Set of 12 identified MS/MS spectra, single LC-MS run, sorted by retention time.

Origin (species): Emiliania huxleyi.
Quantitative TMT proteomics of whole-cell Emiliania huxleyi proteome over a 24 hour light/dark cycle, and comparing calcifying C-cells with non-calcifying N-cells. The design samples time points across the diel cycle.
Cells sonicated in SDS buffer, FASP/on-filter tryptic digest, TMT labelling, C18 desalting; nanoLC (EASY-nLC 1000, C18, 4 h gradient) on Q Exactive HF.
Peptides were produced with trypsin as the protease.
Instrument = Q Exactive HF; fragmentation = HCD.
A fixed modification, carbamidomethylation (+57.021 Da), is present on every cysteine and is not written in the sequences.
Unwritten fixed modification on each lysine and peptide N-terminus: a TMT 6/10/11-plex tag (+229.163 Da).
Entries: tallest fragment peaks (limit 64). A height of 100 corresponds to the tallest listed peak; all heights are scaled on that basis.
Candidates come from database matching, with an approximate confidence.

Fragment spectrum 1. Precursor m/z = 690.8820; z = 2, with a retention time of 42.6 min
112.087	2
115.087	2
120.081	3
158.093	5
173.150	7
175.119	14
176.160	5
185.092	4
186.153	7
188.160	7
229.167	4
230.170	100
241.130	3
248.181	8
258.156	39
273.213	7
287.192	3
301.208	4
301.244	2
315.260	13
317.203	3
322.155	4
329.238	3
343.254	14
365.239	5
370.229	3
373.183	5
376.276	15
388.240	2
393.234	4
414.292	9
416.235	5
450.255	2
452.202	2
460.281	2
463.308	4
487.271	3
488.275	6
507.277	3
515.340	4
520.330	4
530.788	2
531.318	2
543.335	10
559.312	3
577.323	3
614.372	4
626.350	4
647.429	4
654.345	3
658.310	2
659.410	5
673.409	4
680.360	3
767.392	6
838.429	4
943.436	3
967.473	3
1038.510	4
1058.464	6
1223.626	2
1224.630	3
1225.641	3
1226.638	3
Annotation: [(376.276, "y1 +K"), (463.308, "y2 +S"), (520.330, "y3 +G"), (680.360, "y4 +C"), (767.392, "y5 +S"), (838.429, "y6 +A"), (967.473, "y7 +E"), (1038.510, "y8 +A"), (343.254, "b1 +L"), (414.292, "b2 +A"), (543.335, "b3 +E"), (614.372, "b4 +A"), (315.260, "a1"), (515.340, "a3"), (230.170, "tag ion")]
Putative IDs:
- LAEASCGSK (very high)
Formula: C52[13C]8H103N13[15N]2O19S; Backbone bonds with an ion: 8 of 8; Order not shown by the fragments: none

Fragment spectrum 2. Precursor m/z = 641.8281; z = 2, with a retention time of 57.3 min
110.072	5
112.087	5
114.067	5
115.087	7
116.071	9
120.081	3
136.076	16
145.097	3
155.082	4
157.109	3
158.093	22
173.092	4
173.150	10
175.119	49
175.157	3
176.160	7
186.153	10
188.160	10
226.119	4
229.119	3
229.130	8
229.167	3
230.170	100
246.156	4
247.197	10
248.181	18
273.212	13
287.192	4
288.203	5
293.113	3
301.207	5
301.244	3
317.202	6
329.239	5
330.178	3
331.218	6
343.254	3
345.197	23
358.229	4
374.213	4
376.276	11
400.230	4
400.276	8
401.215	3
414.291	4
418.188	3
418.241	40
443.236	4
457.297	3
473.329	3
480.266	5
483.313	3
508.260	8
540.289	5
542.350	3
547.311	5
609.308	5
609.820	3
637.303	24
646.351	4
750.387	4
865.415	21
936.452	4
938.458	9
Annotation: [(175.119, "y1 +R"), (246.156, "y2 +A"), (418.241, "y4 +AT"), (646.351, "y6 +ID"), (938.458, "y8 +YE"), (345.197, "b1 +D"), (508.260, "b2 +Y"), (637.303, "b3 +E"), (750.387, "b4 +I"), (865.415, "b5 +D"), (936.452, "b6 +A"), (157.109, "y1-18"), (158.093, "y1-17"), (229.130, "y2-17"), (330.178, "y3-17"), (400.230, "y4-18"), (401.215, "y4-17"), (317.202, "a1"), (480.266, "a2"), (609.308, "a3"), (145.097, "int. AT-28"), (155.082, "int. AT-18"), (173.092, "int. AT"), (229.119, "int. ID"), (293.113, "int. YE"), (112.087, "imm(R-17)"), (136.076, "imm(Y)"), (230.170, "tag ion")]
Putative IDs:
- DYEIDATAR (very high)
Formula: C52[13C]4H88N13[15N]O20; Backbone bonds with an ion: 8 of 8; Protein: Uncharacterized protein (EHUX00137_LOCUS21674, A0A7S3WH09); Order not shown by the fragments: none

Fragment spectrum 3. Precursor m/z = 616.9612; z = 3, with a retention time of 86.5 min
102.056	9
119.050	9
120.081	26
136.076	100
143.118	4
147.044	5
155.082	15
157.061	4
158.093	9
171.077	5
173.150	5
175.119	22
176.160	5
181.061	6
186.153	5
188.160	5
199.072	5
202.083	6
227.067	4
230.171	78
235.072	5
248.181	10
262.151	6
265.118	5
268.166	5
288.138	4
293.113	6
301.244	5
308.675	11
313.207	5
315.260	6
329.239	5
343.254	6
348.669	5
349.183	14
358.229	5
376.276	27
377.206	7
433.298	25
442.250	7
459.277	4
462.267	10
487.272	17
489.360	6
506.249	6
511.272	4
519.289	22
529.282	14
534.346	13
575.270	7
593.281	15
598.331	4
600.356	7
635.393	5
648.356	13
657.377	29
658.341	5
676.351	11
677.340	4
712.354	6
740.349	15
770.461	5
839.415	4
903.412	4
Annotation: [(175.119, "y1 +R"), (262.151, "y2 +S"), (349.183, "y3 +S"), (462.267, "y4 +L"), (519.289, "y5 +G"), (308.675, "y6^2+ +P"), (377.206, "b1 +M(+15.99)"), (506.249, "b2 +E"), (593.281, "b3 +S"), (740.349, "b4 +F"), (903.412, "b5 +Y"), (158.093, "y1-17"), (598.331, "y6-18"), (442.250, "b2-64"), (529.282, "b3-64"), (575.270, "b3-18"), (676.351, "b4-64"), (839.415, "b5-64"), (712.354, "a4"), (268.166, "int. PGL"), (102.056, "imm(E)"), (120.081, "imm(F)"), (136.076, "imm(Y)"), (230.171, "tag ion")]
Putative IDs:
- M(+15.99)ESFYESNPGLSSR (very high)
Formula: C76[13C]4H122N19[15N]O28S; Backbone bonds with an ion: 11 of 13; Protein: CbbX (cbbx, Q4G379); Order not shown by the fragments: E6-N8

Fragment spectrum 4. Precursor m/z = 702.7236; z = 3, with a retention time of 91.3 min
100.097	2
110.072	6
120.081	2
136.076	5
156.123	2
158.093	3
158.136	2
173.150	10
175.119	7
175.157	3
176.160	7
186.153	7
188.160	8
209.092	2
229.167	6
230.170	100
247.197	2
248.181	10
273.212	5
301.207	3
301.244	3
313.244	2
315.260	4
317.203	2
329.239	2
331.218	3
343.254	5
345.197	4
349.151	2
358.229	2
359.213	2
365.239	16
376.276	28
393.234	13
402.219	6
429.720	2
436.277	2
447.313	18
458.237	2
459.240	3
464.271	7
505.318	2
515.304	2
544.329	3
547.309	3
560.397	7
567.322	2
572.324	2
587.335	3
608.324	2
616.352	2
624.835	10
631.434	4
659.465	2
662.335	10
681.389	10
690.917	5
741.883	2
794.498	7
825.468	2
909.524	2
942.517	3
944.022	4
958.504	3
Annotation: [(376.276, "y1 +K"), (447.313, "y2 +A"), (560.397, "y3 +L"), (631.434, "y4 +A"), (794.498, "y5 +Y"), (909.524, "y6 +D"), (690.917, "y8^2+ +NK"), (393.234, "b1 +Y"), (464.271, "b2 +A"), (547.309, "b3-64"), (662.335, "b4-64"), (365.239, "a1"), (436.277, "a2"), (681.389, "p-64^3+"), (587.335, "int. DNK"), (136.076, "imm(Y)"), (230.170, "tag ion")]
Putative IDs:
- YAM(+15.99)DNKDYALAK (very high)
Formula: C86[13C]12H155N18[15N]3O27S; Backbone bonds with an ion: 9 of 11; Protein: Uncharacterized protein (EMIHUDRAFT_447695, R1EIN3); Order not shown by the fragments: M3-D4, N5-K6

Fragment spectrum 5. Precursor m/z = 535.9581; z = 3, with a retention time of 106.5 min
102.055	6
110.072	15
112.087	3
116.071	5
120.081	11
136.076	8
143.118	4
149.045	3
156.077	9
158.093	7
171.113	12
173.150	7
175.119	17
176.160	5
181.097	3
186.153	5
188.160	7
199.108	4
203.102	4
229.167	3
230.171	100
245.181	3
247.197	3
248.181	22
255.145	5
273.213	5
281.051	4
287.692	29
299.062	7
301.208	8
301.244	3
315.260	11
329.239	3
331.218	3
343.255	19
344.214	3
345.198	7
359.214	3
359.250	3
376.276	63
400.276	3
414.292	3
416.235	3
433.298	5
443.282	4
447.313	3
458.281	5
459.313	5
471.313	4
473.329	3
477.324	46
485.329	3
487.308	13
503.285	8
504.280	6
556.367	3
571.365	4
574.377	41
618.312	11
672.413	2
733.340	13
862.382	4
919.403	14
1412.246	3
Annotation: [(376.276, "y1 +K"), (477.324, "y2 +T"), (574.377, "y3 +P"), (287.692, "y3^2+"), (343.255, "b1 +I"), (503.285, "b2 +C"), (618.312, "b3 +D"), (733.340, "b4 +D"), (862.382, "b5 +E"), (919.403, "b6 +G"), (359.250, "y1-17"), (459.313, "y2-18"), (556.367, "y3-18"), (315.260, "a1"), (143.118, "int. GI-28"), (171.113, "int. GI"), (181.097, "int. PT-18"), (199.108, "int. PT"), (102.055, "imm(E)"), (230.171, "tag ion")]
Putative IDs:
- ICDDEGIPTK (very high)
Formula: C63[13C]8H118N14[15N]2O23S; Backbone bonds with an ion: 9 of 9; Protein: Mesencephalic astrocyte-derived neurotrophic factor homolog (EMIHUDRAFT_433800, R1DIQ7); Order not shown by the fragments: none

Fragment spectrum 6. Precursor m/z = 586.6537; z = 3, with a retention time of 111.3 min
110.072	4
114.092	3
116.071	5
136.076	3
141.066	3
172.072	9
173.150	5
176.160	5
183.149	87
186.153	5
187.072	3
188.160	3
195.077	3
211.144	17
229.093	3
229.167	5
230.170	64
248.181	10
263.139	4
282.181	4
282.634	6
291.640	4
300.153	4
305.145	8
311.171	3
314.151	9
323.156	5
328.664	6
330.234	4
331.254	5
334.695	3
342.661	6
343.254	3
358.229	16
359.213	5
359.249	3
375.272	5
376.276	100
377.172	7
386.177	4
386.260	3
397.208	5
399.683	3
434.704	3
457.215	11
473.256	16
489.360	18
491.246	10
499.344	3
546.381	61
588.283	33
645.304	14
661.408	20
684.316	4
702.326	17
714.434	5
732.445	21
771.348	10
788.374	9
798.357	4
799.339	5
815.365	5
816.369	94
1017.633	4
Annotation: [(376.276, "y1 +K"), (489.360, "y2 +L"), (546.381, "y3 +G"), (661.408, "y4 +D"), (732.445, "y5 +A"), (358.229, "b1 +Q"), (473.256, "b2 +D"), (588.283, "b3 +D"), (645.304, "b4 +G"), (702.326, "b5 +G"), (816.369, "b6 +N"), (359.249, "y1-17"), (714.434, "y5-18"), (684.316, "b5-18"), (798.357, "b6-18"), (799.339, "b6-17"), (330.234, "a1"), (788.374, "a6"), (172.072, "int. GN"), (183.149, "int. PI-28"), (187.072, "int. AD"), (211.144, "int. PI"), (229.093, "int. GGN"), (282.181, "int. PIA"), (300.153, "int. IAD"), (397.208, "int. PIAD"), (230.170, "tag ion")]
Putative IDs:
- QDDGGNPIADGLK (very high)
Formula: C69[13C]8H126N18[15N]2O26; Backbone bonds with an ion: 11 of 12; Order not shown by the fragments: P7-I8

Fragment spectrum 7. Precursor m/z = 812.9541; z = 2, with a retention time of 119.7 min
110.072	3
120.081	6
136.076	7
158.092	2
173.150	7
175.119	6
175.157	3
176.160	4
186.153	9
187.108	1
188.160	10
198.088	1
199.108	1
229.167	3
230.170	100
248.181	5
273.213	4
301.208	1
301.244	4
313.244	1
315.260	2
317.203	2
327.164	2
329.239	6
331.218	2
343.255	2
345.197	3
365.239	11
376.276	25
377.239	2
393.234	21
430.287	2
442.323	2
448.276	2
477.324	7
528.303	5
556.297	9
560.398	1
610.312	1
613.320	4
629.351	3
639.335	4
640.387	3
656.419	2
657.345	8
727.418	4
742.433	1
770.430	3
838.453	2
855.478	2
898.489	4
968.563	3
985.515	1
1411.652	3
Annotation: [(376.276, "y1 +K"), (477.324, "y2 +T"), (640.387, "y3 +Y"), (727.418, "y4 +S"), (855.478, "y5 +Q"), (968.563, "y6 +I"), (393.234, "b1 +Y"), (556.297, "b2 +Y"), (657.345, "b3 +T"), (770.430, "b4 +I"), (898.489, "b5 +Q"), (985.515, "b6 +S"), (838.453, "y5-17"), (639.335, "b3-18"), (365.239, "a1"), (528.303, "a2"), (629.351, "a3"), (742.433, "a4"), (136.076, "imm(Y)"), (230.170, "tag ion")]
Putative IDs:
- YYTIQSYTK (very high)
Formula: C71[13C]8H119N13[15N]2O21; Backbone bonds with an ion: 8 of 8; Protein: Uncharacterized protein (EMIHUDRAFT_438537, R1DFE0); Order not shown by the fragments: none

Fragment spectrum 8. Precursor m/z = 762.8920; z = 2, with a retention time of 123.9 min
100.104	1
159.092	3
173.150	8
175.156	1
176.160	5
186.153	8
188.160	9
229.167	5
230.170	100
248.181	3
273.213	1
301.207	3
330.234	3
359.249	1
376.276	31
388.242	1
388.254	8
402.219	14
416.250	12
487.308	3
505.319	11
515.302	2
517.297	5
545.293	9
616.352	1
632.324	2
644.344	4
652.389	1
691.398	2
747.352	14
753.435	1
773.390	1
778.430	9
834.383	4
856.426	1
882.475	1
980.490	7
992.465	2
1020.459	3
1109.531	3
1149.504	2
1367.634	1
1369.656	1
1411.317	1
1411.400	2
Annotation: [(376.276, "y1 +K"), (505.319, "y2 +E"), (691.398, "y3 +W"), (778.430, "y4 +S"), (980.490, "y6 +SD"), (1109.531, "y7 +E"), (416.250, "b1 +W"), (545.293, "b2 +E"), (632.324, "b3 +S"), (747.352, "b4 +D"), (834.383, "b5 +S"), (1020.459, "b6 +W"), (1149.504, "b7 +E"), (359.249, "y1-17"), (487.308, "y2-18"), (388.254, "a1"), (517.297, "a2"), (992.465, "a6"), (159.092, "imm(W)"), (230.170, "tag ion")]
Putative IDs:
- WESDSWEK (very high)
Formula: C64[13C]8H103N13[15N]2O21; Backbone bonds with an ion: 7 of 7; Order not shown by the fragments: none

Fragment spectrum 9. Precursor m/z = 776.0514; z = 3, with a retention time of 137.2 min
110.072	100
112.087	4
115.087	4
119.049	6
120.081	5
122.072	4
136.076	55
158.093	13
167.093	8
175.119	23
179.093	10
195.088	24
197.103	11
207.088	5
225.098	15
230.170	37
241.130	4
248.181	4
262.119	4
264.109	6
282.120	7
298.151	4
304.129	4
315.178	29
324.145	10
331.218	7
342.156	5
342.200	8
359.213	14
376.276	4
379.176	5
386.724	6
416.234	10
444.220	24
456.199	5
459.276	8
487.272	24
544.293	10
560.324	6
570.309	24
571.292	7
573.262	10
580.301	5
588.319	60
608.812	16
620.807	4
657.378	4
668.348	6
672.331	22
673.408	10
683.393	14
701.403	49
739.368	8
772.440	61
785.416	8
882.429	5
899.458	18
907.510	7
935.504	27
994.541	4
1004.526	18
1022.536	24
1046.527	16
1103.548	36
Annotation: [(175.119, "y1 +R"), (379.176, "y3 +GM(+15.99)"), (359.213, "b1 +E"), (416.234, "b2 +G"), (487.272, "b3 +A"), (588.319, "b4 +T"), (701.403, "b5 +L"), (772.440, "b6 +A"), (935.504, "b7 +Y"), (1022.536, "b8 +S"), (580.301, "b9^2+ +H"), (608.812, "b10^2+ +G"), (739.368, "b12^2+ +FN"), (158.093, "y1-17"), (315.178, "y3-64"), (444.220, "y4-64"), (573.262, "y5-64"), (672.331, "y6-64"), (785.416, "y7-64"), (899.458, "y8-64"), (1046.527, "y9-64"), (1103.548, "y10-64"), (570.309, "b4-18"), (683.393, "b5-18"), (1004.526, "b8-18"), (571.292, "b9-18^2+"), (331.218, "a1"), (459.276, "a3"), (560.324, "a4"), (673.408, "a5"), (907.510, "a7"), (994.541, "a8"), (167.093, "int. HG-28"), (195.088, "int. HG"), (197.103, "int. SH-28"), (207.088, "int. SH-18"), (225.098, "int. SH"), (262.119, "int. FN"), (264.109, "int. SHG-18"), (282.120, "int. SHG"), (342.156, "int. HGF"), (342.200, "int. IVE"), (456.199, "int. HGFN"), (110.072, "imm(H)"), (112.087, "imm(R-17)"), (120.081, "imm(F)"), (136.076, "imm(Y)"), (230.170, "tag ion")]
Putative IDs:
- EGATLAYSHGFNIVEEGM(+15.99)R (very high)
Formula: C98[13C]4H157N26[15N]O33S; Backbone bonds with an ion: 13 of 18; Order not shown by the fragments: F11-N12, I13-E16, G17-M18

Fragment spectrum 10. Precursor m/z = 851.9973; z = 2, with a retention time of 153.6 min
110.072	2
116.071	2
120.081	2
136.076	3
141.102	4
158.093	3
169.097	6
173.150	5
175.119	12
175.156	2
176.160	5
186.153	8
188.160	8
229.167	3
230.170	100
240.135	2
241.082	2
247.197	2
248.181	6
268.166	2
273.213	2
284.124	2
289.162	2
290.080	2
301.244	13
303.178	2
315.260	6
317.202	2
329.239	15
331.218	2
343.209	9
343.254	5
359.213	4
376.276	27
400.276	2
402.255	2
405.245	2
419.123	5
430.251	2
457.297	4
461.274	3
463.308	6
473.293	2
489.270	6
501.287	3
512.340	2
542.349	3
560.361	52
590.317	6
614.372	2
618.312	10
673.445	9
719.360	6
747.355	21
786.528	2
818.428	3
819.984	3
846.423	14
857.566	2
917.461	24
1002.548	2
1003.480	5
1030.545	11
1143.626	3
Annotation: [(376.276, "y1 +K"), (463.308, "y2 +S"), (560.361, "y3 +P"), (673.445, "y4 +I"), (786.528, "y5 +I"), (857.566, "y6 +A"), (329.239, "b1 +V"), (489.270, "b2 +C"), (618.312, "b3 +E"), (747.355, "b4 +E"), (846.423, "b5 +V"), (917.461, "b6 +A"), (1030.545, "b7 +I"), (1143.626, "b8 +I"), (542.349, "y3-18"), (301.244, "a1"), (461.274, "a2"), (590.317, "a3"), (719.360, "a4"), (818.428, "a5"), (1002.548, "a7"), (290.080, "int. CE"), (419.123, "int. CEE"), (230.170, "tag ion")]
Putative IDs:
- VCEEVAIIPSK (very high)
Formula: C70[13C]8H133N15[15N]2O22S; Backbone bonds with an ion: 10 of 10; Order not shown by the fragments: none

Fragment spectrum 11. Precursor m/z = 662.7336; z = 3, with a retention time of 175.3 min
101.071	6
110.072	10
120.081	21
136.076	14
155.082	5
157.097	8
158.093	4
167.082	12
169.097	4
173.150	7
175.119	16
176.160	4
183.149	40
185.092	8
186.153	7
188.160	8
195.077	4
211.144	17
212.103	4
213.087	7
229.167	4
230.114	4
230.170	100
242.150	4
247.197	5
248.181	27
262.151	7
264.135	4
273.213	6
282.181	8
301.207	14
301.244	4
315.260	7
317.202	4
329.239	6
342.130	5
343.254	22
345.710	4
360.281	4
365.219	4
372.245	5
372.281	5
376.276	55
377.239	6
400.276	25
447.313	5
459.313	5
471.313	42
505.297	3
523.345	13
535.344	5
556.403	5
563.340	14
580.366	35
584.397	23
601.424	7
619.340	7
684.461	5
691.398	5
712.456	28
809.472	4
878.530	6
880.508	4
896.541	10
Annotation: [(376.276, "y1 +K"), (523.345, "y2 +F"), (580.366, "y3 +G"), (809.472, "y5 +TQ"), (880.508, "y6 +A"), (343.254, "b1 +L"), (471.313, "b2 +Q"), (584.397, "b3 +L"), (712.456, "b4 +Q"), (896.541, "b6 +PS"), (563.340, "y3-17"), (691.398, "y4-17"), (878.530, "b6-18"), (315.260, "a1"), (556.403, "a3"), (684.461, "a4"), (282.181, "int. PIA"), (101.071, "imm(Q)"), (120.081, "imm(F)"), (230.170, "tag ion")]
Putative IDs:
- LQLQPSPIATQGFK (very high)
Formula: C86[13C]8H154N20[15N]2O24; Backbone bonds with an ion: 10 of 13; Order not shown by the fragments: P5-S6, P7-I8, T10-Q11

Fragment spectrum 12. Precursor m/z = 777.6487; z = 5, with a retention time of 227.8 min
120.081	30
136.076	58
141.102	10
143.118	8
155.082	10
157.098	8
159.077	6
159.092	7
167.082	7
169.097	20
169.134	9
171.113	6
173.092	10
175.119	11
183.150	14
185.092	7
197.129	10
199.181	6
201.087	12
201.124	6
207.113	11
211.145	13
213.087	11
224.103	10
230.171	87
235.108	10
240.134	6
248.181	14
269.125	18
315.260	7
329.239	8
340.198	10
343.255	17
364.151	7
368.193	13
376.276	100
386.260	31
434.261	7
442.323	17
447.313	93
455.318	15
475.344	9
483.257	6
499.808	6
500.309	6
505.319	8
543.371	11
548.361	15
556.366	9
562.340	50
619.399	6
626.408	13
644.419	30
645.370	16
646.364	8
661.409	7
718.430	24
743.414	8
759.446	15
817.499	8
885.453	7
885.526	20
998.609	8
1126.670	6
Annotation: [(376.276, "y1 +K"), (447.313, "y2 +A"), (562.340, "y3 +D"), (661.409, "y4 +V"), (718.430, "y5 +G"), (817.499, "y6 +V"), (343.255, "b1 +L"), (442.323, "b2 +V"), (543.371, "b3 +T"), (644.419, "b4 +T"), (885.526, "b7 +PSG"), (998.609, "b8 +L"), (1126.670, "b9 +Q"), (626.408, "b4-18"), (315.260, "a1"), (143.118, "int. GL-28"), (155.082, "int. PG"), (157.098, "int. VG"), (167.082, "int. PS-18"), (171.113, "int. GL"), (173.092, "int. AE-28"), (185.092, "int. PS"), (201.087, "int. AE"), (201.124, "int. VT"), (207.113, "int. YA-28"), (235.108, "int. YA"), (269.125, "int. PGN"), (364.151, "int. YAE"), (368.193, "int. PGNV"), (455.318, "int. PK"), (483.257, "int. PSGLQ"), (556.366, "int. TPK"), (136.076, "imm(Y)"), (230.171, "tag ion")]
Putative IDs:
- LVTTPSGLQYAELLLGSGDTPKPGNVVGVDAK (high)
Formula: C166[13C]12H294N39[15N]3O53; Backbone bonds with an ion: 13 of 31; Protein: peptidylprolyl isomerase (EMIHUDRAFT_425817, R1EP75); Order not shown by the fragments: P5-G7, Y10-V26